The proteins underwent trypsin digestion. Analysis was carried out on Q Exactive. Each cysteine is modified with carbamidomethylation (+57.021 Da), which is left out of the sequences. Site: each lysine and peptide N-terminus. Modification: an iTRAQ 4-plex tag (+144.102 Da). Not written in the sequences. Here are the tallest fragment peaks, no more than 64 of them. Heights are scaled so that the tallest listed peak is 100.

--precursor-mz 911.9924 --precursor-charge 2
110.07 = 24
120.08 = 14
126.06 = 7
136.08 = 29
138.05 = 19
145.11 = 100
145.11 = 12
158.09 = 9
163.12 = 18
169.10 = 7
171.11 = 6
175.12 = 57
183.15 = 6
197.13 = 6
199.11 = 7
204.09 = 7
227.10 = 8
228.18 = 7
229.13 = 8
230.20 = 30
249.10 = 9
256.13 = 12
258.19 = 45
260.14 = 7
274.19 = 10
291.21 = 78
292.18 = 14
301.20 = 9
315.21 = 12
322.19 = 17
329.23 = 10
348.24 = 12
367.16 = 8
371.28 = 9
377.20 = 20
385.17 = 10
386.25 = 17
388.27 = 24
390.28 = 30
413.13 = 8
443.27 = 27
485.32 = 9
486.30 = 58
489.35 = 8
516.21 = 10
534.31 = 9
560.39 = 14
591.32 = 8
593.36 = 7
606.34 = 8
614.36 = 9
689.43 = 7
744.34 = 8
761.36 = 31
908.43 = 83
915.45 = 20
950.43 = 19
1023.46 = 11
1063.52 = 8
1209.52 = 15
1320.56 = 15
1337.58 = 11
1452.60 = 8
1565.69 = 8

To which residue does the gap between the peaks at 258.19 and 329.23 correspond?
For a gap of 71.04, the match is alanine (A), with residue mass 71.04.

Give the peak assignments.
y1 at 291.21, y2 at 390.28, y3 at 489.35, y4 at 560.39, y5 at 689.43, b1 at 258.19, b2 at 329.23, b3 at 443.27, b4 at 606.34, b7 at 950.43, b8 at 1063.52, y1-NH3 at 274.19, a1 at 230.20, imm(Y) at 136.08, whole tag at 145.11

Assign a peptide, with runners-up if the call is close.
- LANYNDDLAEAVVK [confident, 99%]

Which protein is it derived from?
Sperm-associated antigen 6 (Spag6, Q9JLI7), residues 68 to 81.